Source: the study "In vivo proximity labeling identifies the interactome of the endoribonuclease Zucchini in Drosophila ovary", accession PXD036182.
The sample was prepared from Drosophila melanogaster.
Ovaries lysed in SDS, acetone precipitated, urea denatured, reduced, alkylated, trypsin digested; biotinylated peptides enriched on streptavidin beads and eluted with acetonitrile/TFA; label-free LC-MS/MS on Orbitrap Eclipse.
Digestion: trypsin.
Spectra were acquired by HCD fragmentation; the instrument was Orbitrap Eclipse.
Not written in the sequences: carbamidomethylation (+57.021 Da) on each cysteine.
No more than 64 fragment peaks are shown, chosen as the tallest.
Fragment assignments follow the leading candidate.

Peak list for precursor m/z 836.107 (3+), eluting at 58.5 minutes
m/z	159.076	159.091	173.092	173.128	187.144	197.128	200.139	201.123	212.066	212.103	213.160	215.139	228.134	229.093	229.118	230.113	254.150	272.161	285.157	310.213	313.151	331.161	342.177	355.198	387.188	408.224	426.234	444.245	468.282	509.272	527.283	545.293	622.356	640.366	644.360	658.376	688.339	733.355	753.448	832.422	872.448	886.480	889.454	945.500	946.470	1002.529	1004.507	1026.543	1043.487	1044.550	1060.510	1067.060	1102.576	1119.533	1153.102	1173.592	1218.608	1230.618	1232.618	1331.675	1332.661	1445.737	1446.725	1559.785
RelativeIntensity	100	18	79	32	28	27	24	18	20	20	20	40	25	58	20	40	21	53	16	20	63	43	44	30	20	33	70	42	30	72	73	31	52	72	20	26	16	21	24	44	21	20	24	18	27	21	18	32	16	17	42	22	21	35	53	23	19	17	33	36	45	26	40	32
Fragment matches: 159.08 = y(2)-H2O; 173.09 = b(2); 187.14 = int(TL-CO); 197.13 = int(TL-H2O); 200.14 = int(NL-CO); 201.12 = int(ID-CO); 212.10 = b(3)-H2O; 213.16 = int(LV); 215.14 = int(TL); 228.13 = int(NL); 229.09 = int(NN); 229.12 = int(ID); 230.11 = b(3); 272.16 = y(3)-H2O; 285.16 = int(NLG); 313.15 = b(4)-H2O; 331.16 = b(4); 342.18 = int(NNL); 387.19 = y(4)-NH3; 426.23 = b(5)-H2O; 444.25 = b(5); 527.28 = b(6)-H2O; 545.29 = b(6); 640.37 = b(7)-H2O; 658.38 = b(7); 753.45 = b(8)-H2O; 886.48 = b(9); 945.50 = b(19)²⁺; 1026.54 = b(11)-H2O; 1044.55 = b(11); 1445.74 = y(14)-NH3
Matches:
  TAGTLTIIDTGIGMTKSDLVNNLGT (0.90)
Formula: C106H184N28O39S
Intensity explained: 55%
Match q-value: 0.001
Source protein: Heat shock protein 83 (Hsp83, P02828)
Position in protein: 73-97
Species: Drosophila melanogaster
Observed mass: 2505.299 Da
Cleavage: one end was not made by the enzyme